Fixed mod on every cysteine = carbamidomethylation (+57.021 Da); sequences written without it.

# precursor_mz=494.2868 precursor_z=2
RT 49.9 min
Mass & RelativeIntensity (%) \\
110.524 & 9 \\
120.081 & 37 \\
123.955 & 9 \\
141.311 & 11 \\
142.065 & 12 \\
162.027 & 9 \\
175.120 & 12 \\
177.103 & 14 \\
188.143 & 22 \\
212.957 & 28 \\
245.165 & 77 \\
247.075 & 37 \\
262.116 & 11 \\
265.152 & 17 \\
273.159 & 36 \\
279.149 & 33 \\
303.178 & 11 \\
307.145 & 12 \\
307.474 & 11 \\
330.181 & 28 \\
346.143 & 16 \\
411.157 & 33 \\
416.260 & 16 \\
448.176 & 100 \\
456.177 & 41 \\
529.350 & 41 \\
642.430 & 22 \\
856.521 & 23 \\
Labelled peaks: 175.120 y1 +R, 303.178 y2 +Q, 416.260 y3 +L, 529.350 y4 +L, 642.430 y5 +I, 856.521 y7 +DV, 247.075 b2 +MD, 346.143 b3 +V
Proposed peptides: {"MDVILLQR": "99%"}
Modified residues: none; Precursor error: +0.8 ppm; Intensity explained: 24%; Cleavages seen: 7 of 7; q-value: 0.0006; Precursor neutral mass: 986.559 Da; Residues the ladder does not order: none

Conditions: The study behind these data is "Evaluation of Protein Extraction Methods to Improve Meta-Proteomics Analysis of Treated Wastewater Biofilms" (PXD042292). Digestion enzyme: trypsin. The instrument used was Q Exactive HF.